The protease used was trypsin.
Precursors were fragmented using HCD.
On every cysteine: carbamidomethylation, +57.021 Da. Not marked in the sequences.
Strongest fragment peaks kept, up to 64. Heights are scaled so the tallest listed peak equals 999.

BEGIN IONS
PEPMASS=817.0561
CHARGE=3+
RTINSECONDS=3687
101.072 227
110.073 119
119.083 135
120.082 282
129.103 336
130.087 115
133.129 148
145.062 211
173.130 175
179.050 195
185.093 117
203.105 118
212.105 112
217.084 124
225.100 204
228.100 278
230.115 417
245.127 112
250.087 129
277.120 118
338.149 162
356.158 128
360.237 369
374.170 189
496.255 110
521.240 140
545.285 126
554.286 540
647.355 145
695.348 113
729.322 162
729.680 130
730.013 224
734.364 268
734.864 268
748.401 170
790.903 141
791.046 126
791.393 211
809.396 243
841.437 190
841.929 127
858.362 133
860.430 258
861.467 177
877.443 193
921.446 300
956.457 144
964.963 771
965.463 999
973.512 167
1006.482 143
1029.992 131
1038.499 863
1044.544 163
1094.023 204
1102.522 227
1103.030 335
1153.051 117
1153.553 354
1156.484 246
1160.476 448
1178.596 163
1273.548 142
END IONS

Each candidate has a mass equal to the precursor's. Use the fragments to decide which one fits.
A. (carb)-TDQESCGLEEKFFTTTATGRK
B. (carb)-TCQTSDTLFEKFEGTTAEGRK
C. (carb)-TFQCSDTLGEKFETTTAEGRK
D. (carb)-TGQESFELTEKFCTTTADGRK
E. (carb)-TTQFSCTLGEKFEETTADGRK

E, which is (carb)-TTQFSCTLGEKFEETTADGRK. Count of matched b and y ions: 4 for A, 3 for B, 4 for C, 5 for D and 17 for E.

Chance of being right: 99%
Fragment matches: 101.072 -> Imm-Q, 120.082 -> Imm-F, 129.103 -> y1-H2O, 130.087 -> y1-NH3, 145.062 -> b1, 185.093 -> int(TT-H2O), 203.105 -> int(TT), 212.105 -> int(TQ-H2O), 228.100 -> b2-H2O, 230.115 -> int(TQ), 277.120 -> int(FE), 356.158 -> b3-H2O, 360.237 -> y3, 374.170 -> b3, 521.240 -> b4, 647.355 -> y6, 734.364 -> y13++, 734.864 -> y13++ 13C, 748.401 -> y7, 790.903 -> y14++, 841.437 -> y15++, 877.443 -> y8, 921.446 -> y16++, 956.457 -> y17-NH3++, 964.963 -> y17++, 965.463 -> y17++ 13C, 1006.482 -> y9, 1029.992 -> y18-NH3++, 1038.499 -> y18++, 1094.023 -> y19-NH3++, 1102.522 -> y19++, 1103.030 -> y19++ 13C, 1153.051 -> y20++, 1153.553 -> y10